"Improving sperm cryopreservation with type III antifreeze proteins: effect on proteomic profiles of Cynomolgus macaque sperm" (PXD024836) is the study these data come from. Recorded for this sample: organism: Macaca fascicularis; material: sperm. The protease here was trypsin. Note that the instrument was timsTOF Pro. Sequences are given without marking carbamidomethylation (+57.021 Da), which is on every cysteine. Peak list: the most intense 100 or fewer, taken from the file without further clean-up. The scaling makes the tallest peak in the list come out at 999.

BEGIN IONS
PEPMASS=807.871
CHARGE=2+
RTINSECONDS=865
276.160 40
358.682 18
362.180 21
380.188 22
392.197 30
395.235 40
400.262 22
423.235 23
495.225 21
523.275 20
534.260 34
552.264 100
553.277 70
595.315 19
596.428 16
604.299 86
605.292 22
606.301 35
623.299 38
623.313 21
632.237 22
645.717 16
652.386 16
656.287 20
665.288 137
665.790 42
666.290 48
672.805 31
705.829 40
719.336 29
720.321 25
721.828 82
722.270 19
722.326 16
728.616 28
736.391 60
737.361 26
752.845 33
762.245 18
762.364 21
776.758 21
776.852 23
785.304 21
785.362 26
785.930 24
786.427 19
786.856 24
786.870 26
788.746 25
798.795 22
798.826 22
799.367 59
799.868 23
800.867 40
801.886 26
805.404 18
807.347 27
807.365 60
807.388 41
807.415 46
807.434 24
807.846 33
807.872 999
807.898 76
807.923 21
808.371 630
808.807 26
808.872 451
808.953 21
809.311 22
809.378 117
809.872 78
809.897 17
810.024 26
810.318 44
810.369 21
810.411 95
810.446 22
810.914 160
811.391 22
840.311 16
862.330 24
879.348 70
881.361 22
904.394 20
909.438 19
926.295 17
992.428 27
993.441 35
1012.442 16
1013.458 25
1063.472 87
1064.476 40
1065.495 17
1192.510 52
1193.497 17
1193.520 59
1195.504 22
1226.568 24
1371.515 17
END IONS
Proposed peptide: TAIHEALCDNVDTR (0.99)
PTMs: only the fixed ones
Elemental formula: C65H107N21O25S
Explained intensity: 64%
Bonds covered: 9 of 13
Neutral mass: 1613.727 Da
Order taken from the database: T1-A2, N10-D12, T13-R14
Identified fragments: 276.160 y2, 362.180 internal-IHE-18, 380.188 internal-IHE, 395.235 a4, 423.235 b4, 534.260 b5-18, 552.264 b5, 595.315 a6, 604.299 y5, 605.292 b6-18, 623.313 b6, 656.287 y11-18^2, 665.288 y11^2, 665.790 y11^2 M+1, 666.290 y11^2 M+2, 719.336 y6, 721.828 y12^2, 722.326 y12^2 M+1, 736.391 b7, 799.367 p-17^2, 799.868 p-17^2 M+1, 807.872 p^2, 808.371 p^2 M+1, 808.872 p^2 M+2, 809.378 p^2 M+3, 862.330 y7-17, 879.348 y7, 992.428 y8, 993.441 b9-18, 1063.472 y9, 1064.476 y9 M+1, 1192.510 y10, 1193.520 y10 M+1